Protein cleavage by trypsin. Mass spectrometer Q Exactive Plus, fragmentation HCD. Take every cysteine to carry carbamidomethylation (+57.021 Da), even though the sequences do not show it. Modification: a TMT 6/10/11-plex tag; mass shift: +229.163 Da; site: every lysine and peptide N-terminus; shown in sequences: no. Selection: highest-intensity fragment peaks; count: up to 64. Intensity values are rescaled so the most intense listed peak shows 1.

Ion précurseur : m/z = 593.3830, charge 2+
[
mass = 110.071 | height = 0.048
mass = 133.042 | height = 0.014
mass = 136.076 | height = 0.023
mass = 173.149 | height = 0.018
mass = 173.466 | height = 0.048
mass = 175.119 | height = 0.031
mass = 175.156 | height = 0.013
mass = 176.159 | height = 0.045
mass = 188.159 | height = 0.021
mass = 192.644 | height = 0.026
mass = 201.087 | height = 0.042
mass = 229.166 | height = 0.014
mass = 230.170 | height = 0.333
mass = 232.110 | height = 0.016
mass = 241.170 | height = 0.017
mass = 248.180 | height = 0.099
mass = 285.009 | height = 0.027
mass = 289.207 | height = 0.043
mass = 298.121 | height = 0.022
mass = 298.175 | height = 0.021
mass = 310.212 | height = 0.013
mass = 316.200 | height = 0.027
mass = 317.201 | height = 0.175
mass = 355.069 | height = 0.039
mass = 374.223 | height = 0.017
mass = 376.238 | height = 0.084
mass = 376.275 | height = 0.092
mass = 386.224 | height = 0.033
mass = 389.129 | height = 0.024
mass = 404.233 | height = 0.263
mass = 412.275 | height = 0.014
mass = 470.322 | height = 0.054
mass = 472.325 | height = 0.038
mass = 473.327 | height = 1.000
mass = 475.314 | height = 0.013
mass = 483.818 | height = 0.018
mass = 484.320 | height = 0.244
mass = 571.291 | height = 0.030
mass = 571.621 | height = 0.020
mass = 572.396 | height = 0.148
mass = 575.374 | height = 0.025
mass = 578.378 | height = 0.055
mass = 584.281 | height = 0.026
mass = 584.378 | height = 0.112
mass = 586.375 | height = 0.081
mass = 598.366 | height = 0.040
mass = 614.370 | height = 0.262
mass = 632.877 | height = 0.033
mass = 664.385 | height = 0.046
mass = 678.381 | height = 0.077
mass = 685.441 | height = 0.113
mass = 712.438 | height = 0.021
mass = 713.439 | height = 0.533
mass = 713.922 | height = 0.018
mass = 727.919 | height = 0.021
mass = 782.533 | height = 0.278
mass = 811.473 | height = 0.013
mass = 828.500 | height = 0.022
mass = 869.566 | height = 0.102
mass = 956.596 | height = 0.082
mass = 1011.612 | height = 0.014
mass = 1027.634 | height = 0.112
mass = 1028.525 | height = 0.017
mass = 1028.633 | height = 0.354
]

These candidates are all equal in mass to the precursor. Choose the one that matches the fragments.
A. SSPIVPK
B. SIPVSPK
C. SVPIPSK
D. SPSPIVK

The peptide is SSPIVPK (A). For the b and y ions, the match counts are 9 for A, 5 for B, 3 for C and 3 for D.

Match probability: 0.95
Ion assignments: y1 (376.275), y2 (473.327), y3 (572.396), y5 (782.533), y6 (869.566), b1 (317.201), b2 (404.233), b4 (614.370), b5 (713.439), b2-H2O (386.224), a1 (289.207), a2 (376.238), a4 (586.375), a5 (685.441), precursor-H2O^2+ (584.378), int. SPI (298.175), int. PIV (310.212), tag ion (230.170)